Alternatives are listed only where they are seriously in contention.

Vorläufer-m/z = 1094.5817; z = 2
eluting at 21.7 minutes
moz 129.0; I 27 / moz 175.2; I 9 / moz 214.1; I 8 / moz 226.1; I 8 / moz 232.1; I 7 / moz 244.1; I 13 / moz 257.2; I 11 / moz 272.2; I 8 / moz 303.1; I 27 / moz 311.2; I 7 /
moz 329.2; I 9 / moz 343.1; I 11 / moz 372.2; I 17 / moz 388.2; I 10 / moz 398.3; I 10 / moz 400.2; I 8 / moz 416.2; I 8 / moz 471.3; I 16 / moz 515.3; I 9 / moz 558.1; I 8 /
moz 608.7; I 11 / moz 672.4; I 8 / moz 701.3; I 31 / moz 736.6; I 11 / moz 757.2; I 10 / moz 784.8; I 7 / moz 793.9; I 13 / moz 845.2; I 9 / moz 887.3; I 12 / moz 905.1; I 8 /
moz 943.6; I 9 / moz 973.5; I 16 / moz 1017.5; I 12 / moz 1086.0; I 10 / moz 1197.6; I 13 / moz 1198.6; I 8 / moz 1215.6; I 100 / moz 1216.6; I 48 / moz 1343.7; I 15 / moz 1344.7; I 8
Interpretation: SSGALSVDKKPTSTKPSSSAPR (prob. 0.99)
Monoisotopic mass: 2187.1495 Da
Error: -0.3 ppm
Share of listed intensity explained: 67%
Backbone bonds with an ion: 11 of 21
Source protein: Microtubule-associated protein 4 (Map4, P27546)
Residues: 871-892
Protein's organism: Mus musculus
Measured neutral mass: 2187.149 Da
Interpreted peaks:
272.2 y2
343.1 y3
701.3 y7
1017.5 y10
1215.6 y12
1343.7 y13
672.4 y13^2+
736.6 y14^2+
793.9 y15^2+
887.3 y17^2+
943.6 y18^2+
232.1 b3
303.1 b4
416.2 b5
973.5 b10
1197.6 y12-H2O
214.1 b3-H2O
398.3 b5-H2O
388.2 a5
175.2 y1 or b2
1216.6 y12 13C
1344.7 y13 13C

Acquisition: The sample was sourced from Mus musculus. Protease for the digest: trypsin. MS2 resolution: low (0.5 m/z tolerance).